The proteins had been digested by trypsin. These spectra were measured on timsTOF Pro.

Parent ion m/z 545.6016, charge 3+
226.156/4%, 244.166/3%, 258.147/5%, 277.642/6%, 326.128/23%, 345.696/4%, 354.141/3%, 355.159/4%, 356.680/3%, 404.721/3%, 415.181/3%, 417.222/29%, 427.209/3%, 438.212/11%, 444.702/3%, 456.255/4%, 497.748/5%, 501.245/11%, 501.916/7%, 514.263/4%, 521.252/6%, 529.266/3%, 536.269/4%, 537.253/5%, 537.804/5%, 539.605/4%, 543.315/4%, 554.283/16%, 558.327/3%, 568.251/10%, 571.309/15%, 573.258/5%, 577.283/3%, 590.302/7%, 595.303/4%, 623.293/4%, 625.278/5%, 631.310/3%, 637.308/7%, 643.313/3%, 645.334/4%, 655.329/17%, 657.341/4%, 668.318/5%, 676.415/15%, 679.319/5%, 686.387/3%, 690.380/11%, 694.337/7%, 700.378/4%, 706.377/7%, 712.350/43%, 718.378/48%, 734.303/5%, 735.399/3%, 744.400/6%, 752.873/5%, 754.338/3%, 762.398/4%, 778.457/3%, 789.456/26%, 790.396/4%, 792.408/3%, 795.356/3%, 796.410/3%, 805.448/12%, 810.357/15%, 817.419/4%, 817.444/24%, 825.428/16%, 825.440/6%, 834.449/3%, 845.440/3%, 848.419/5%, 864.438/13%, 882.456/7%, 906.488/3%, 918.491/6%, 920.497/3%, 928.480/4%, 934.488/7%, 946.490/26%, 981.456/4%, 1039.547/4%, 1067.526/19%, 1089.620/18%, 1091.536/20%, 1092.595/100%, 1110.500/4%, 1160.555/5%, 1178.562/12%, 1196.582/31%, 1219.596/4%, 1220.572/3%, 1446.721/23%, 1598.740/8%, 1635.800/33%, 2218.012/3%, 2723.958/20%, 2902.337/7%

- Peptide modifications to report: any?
  The answer is no.

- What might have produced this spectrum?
  MGHIEGQGLGAHSQGR
Confidence: 0.99

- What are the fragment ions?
  - b3, 326.13
- y7^2+, 356.68
- y15^3+, 501.92
- b5, 568.25
- b6, 625.28
- y6, 655.33
- y7-H2O, 694.34
- y7, 712.35
- b8, 810.36
- y8, 825.43
- y9-H2O, 864.44
- y9, 882.46
- y11, 1067.53
- y12-H2O, 1178.56
- y12, 1196.58
- y14, 1446.72